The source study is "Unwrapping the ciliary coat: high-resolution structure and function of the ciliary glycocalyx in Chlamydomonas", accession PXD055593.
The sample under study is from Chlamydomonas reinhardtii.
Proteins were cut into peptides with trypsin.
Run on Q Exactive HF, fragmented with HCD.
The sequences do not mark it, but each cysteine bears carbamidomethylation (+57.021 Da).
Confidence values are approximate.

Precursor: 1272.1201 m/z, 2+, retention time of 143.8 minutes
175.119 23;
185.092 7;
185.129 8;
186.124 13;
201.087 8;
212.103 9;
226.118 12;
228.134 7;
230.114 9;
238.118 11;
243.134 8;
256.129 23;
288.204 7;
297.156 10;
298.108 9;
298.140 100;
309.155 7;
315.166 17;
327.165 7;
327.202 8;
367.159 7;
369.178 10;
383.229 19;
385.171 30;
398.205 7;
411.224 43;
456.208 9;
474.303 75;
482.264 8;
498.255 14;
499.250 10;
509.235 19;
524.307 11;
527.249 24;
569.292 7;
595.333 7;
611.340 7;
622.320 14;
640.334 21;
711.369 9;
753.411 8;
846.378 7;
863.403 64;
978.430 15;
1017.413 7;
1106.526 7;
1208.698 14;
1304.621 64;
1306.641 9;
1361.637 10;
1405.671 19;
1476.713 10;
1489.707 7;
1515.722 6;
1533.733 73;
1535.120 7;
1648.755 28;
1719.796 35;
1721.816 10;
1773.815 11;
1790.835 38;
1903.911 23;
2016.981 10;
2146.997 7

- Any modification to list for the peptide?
  No modification to report.

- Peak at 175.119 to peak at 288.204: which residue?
  A difference of 113.085 is observed; it matches leucine or isoleucine (L/I), residue mass 113.084.

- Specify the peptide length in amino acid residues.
  25 residues in total.

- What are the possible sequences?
  1) AASPAEILAADGATPTKDNCDSVIR, probability 0.99

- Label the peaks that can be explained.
  175.119 y1, 185.092 internal SP, 185.129 internal LA, 201.087 internal AE, 212.103 b3-H2O, 230.114 b3, 238.118 internal ASP-H2O, 243.134 internal EI, 256.129 internal ASP, 288.204 y2, 298.140 internal PAE, 309.155 b4-H2O, 327.165 b4, 327.202 internal PTK, 385.171 internal SPAE, 398.205 b5, 411.224 internal PAEI, 474.303 y4, 499.250 a6, 509.235 b6-H2O, 524.307 internal PAEIL, 527.249 b6, 622.320 b7-H2O, 640.334 b7, 753.411 b8, 846.378 y7-NH3, 863.403 y7, 978.430 y8, 1106.526 y9, 1304.621 y11, 1405.671 y12, 1476.713 y13, 1515.722 y14-H2O, 1533.733 y14, 1648.755 y15, 1719.796 y16, 1773.815 y17-NH3, 1790.835 y17, 1903.911 y18, 2016.981 y19